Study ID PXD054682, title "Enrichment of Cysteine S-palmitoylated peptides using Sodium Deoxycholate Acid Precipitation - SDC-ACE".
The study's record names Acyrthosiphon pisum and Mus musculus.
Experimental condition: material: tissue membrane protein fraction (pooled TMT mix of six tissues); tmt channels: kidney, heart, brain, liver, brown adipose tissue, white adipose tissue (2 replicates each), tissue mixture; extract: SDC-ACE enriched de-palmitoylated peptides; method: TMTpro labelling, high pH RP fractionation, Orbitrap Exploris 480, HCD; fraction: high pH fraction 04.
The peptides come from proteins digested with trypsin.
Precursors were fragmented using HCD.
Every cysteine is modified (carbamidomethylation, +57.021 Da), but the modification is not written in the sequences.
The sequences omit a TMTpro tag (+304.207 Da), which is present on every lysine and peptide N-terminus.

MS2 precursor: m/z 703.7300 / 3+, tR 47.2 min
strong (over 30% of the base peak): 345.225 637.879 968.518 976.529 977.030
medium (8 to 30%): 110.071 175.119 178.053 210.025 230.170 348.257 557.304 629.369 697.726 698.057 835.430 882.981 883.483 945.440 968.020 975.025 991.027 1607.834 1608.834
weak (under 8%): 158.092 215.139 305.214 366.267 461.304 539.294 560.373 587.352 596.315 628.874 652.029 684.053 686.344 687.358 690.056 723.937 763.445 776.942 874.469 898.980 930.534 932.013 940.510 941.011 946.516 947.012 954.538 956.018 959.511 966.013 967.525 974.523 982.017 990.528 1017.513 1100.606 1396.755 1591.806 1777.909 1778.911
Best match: GVVCDKREPDGIR, 99%
PTMs: only the fixed ones
Theoretical neutral mass: 2108.1658 Da
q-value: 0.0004
Protein: Kynureninase (Kynu, Q9CXF0)
Protein positions: 422-434
Organism: Mus musculus
Stretches of unproven order: C4-D5, K6-R7, P9-D10, G11-I12
Assignments:
m/z 175.119: y(1)
m/z 345.225: y(3)
m/z 557.304: y(5)
m/z 686.344: y(6)
m/z 637.879: y(8)(2+)
m/z 874.469: y(12)(2+)
m/z 461.304: b(2)
m/z 560.373: b(3)
m/z 835.430: b(5)
m/z 776.942: b(8)(2+)
m/z 882.981: b(10)(2+)
m/z 158.092: y(1)-NH3
m/z 539.294: y(5)-H2O
m/z 628.874: y(8)-H2O(2+)
m/z 629.369: y(8)-NH3(2+)
m/z 697.726: prec-H2O(3+)
m/z 698.057: prec-NH3(3+)
m/z 305.214: tag ion
m/z 883.483: b(10)(2+) isotope